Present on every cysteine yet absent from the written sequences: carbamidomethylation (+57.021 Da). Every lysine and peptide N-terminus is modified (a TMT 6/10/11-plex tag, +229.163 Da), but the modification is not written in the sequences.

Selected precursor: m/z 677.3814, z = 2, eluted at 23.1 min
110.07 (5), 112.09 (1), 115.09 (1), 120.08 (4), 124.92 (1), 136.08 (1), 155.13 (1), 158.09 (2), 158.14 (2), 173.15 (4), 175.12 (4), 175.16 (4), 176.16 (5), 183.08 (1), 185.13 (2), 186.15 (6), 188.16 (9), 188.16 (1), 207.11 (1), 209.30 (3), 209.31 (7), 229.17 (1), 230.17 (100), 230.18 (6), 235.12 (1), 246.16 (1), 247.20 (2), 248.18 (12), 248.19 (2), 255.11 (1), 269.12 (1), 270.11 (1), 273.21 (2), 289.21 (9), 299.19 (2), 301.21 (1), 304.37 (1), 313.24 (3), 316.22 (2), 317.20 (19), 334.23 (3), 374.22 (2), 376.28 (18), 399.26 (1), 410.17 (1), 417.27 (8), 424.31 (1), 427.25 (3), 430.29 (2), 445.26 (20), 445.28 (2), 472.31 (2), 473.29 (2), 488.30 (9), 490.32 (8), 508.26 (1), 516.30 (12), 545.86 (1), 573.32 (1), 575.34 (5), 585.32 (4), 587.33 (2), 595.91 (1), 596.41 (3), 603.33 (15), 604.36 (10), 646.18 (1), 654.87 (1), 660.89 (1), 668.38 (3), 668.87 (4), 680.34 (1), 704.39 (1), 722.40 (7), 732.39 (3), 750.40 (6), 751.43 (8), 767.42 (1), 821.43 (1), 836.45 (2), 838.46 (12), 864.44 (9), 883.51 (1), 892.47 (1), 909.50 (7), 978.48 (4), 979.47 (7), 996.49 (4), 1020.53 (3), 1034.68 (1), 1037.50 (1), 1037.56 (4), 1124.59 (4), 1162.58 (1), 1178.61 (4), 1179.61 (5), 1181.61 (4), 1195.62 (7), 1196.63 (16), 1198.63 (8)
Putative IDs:
1. SQASFNNK: confident
Mods: only the fixed ones
Molecular formula: C53[13C]8H98N14[15N]2O18
Precursor mass error: +2.1 ppm
Share of listed intensity explained: 62%
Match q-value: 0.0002
Observed mass: 1352.748 Da
Ions assigned: intact tag 230.17; b2 445.26; b1 317.20; y1 376.28; b4 603.33; y5 838.46; b3 516.30; y3 604.36; a3 488.30; b6 864.44; a1 289.21; y2 490.32; a2 417.27; y4 751.43; a5 722.40; y6 909.50; b5 750.40; a4 575.34; prec-NH3++ 668.87; b7 978.48; F immonium 120.08; b4-H2O 585.32; y7 1037.56; b5-H2O 732.39; b2-H2O 427.25; prec-H2O++ 668.38; y7-NH3 1020.53; a6 836.45; y3-NH3 587.33; y2-NH3 473.29; y2-H2O 472.31; y6-NH3 892.47; y5-NH3 821.43

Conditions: organism=Homo sapiens. Sample conditions: run type: fraction series; material: cells; fraction: 5. Digestion enzyme: trypsin. The instrument was Q Exactive HF, and the fragmentation method was HCD.